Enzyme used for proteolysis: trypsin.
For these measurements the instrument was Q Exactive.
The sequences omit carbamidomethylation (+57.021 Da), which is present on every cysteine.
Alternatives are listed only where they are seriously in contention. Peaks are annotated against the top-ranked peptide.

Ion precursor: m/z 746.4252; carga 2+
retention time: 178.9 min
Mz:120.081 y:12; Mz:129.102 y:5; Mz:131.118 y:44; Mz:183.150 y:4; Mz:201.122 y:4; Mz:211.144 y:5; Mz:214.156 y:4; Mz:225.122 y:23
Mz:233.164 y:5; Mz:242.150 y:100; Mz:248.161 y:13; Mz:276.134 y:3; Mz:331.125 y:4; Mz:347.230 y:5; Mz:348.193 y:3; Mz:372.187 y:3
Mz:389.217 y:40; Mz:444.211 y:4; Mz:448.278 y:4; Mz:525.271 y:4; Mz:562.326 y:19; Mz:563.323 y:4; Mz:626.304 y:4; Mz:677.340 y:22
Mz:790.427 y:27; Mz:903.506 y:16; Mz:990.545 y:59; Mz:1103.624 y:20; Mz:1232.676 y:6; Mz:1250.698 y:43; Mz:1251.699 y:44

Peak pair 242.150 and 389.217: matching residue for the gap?
Difference 147.067, in line with phenylalanine (F) (residue mass 147.068).

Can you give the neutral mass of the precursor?
The calculation (m/z − 1.00728) × 2 returns 1490.836 Da.

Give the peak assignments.
120.081 [immonium F], 129.102 [y1-H2O], 201.122 [int(LS)], 214.156 [a2], 225.122 [b2-NH3], 242.150 [b2], 248.161 [y2], 276.134 [int(QF)], 331.125 [int(DNT)], 347.230 [y3], 348.193 [int(FLS)], 372.187 [b3-NH3], 389.217 [b3], 444.211 [int(LDNT)], 448.278 [y4], 562.326 [y5], 677.340 [y6], 790.427 [y7], 903.506 [y8], 990.545 [y9], 1103.624 [y10], 1232.676 [y11-H2O], 1250.698 [y11], 1251.699 [y11 isotope]

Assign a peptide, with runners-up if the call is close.
LQFLSLLDNTVTK
ID confidence: 99%
Alternative assignments: n/a